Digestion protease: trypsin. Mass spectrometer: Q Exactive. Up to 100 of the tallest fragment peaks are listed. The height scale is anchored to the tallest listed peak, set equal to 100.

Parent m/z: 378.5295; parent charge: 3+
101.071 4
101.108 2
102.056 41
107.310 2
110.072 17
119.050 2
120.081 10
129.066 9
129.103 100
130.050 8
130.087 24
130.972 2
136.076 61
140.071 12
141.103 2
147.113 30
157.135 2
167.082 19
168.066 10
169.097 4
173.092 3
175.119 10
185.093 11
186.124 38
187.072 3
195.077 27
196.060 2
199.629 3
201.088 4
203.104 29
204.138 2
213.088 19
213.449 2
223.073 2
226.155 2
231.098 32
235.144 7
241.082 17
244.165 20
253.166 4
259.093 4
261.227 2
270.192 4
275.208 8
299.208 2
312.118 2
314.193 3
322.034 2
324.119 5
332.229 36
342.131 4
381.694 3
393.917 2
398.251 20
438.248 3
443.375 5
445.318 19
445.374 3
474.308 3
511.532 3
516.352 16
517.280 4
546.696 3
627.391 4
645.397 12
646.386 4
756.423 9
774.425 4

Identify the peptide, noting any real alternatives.
EETEEALGKK (99%)

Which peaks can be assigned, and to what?
101.108 = immonium K; 102.056 = a(1); 129.103 = y(1)-H2O; 130.087 = y(1)-NH3; 147.113 = y(1); 231.098 = a(2); 241.082 = b(2)-H2O; 259.093 = b(2); 275.208 = y(2); 299.208 = int. LGK; 314.193 = y(6)-H2O^2+; 332.229 = y(3); 342.131 = b(3)-H2O; 438.248 = y(8)^2+; 445.318 = y(4); 516.352 = y(5); 627.391 = y(6)-H2O; 645.397 = y(6); 756.423 = y(7)-H2O; 774.425 = y(7)

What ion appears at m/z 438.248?
m/z 438.248 is identified as y(8)^2+, representing the last 8 residues (TEEALGKK), charge 2+.

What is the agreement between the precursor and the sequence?
Since the calculated m/z is 378.5277, the error works out to +4.8 ppm.